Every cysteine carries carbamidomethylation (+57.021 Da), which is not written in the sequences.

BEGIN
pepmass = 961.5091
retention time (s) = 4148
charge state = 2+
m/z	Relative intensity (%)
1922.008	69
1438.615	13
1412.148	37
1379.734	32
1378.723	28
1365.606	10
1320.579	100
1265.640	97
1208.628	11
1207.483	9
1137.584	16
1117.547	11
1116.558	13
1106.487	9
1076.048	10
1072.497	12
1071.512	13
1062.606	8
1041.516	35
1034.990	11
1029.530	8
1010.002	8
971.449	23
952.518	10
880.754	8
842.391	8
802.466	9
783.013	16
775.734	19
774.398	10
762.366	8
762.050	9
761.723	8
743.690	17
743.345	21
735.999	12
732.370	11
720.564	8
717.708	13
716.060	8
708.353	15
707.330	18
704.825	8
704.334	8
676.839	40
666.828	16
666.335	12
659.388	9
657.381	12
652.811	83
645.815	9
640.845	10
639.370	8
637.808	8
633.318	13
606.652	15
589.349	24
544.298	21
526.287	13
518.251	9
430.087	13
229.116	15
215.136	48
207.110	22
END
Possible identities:
  LESTIIGADGYNVIESLK (prob. 90%)
Modified residues: none
Formula: C85H140N20O30
Calculated monoisotopic mass: 1921.0044 Da
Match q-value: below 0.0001
Taxon: Cuniculiplasma divulgatum
Assignments:
1265.640 → y12
1922.008 → p
215.136 → a2
1379.734 → y13 M+1
1378.723 → y13
589.349 → y5
544.298 → b5
1137.584 → y10
526.287 → b5-H2O
633.318 → y12^2+
657.381 → b6
1208.628 → y11
952.518 → p-H2O^2+
802.466 → y7
639.370 → b6-H2O

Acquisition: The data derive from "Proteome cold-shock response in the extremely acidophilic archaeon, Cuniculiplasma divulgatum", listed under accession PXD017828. Source organism: Cuniculiplasma divulgatum. Sample details: strain: S5 (JCM 30642T); material: cells; medium: modified DSMZ medium 88. Enzymatic digestion was performed using trypsin.